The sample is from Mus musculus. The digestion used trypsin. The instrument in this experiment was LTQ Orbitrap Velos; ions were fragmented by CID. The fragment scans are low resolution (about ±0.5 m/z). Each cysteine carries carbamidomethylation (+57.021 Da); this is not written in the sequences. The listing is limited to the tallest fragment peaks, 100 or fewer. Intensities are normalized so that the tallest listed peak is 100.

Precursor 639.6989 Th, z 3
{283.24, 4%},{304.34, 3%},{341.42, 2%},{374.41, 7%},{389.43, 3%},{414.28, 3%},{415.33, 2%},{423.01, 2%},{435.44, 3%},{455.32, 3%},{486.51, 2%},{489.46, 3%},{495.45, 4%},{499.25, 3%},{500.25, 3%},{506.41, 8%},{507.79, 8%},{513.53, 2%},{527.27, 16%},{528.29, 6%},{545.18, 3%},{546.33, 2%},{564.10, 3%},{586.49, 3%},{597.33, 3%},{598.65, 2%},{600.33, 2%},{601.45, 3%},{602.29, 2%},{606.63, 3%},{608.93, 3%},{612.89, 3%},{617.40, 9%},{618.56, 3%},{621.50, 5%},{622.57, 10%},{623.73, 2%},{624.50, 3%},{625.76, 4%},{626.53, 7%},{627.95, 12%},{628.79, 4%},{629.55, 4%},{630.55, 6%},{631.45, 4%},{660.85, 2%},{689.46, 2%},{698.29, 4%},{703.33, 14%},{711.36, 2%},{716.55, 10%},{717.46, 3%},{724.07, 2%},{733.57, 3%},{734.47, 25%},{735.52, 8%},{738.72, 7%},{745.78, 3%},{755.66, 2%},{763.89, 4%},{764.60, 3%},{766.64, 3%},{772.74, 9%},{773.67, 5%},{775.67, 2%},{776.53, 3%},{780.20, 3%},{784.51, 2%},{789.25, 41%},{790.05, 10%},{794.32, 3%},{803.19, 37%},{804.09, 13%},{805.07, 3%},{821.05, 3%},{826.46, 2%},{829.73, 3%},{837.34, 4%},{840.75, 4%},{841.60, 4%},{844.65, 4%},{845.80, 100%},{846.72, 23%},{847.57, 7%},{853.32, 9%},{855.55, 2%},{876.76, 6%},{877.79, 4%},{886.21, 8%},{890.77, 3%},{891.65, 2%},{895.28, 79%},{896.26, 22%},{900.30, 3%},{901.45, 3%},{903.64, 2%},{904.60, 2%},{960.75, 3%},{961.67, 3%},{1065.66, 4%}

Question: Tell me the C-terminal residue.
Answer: The residue is lysine (K).

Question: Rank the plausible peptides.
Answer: KVITAFNEGLKNLDNLK
Confidence in the match: 99%
Other possibilities: none found

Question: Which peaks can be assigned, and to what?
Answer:
703.33 → y12++
716.55 → y6
717.46 → y6 13C
772.74 → b14++
789.25 → y14++
845.80 → y15++
895.28 → y16++
903.64 → b8

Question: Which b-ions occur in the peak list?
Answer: b8 and b14.

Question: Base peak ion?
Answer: The peak at m/z 845.80 is y15++: the last 15 residues (ITAFNEGLKNLDNLK), charge 2+.

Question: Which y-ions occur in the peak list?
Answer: y6, y12, y14, y15 and y16.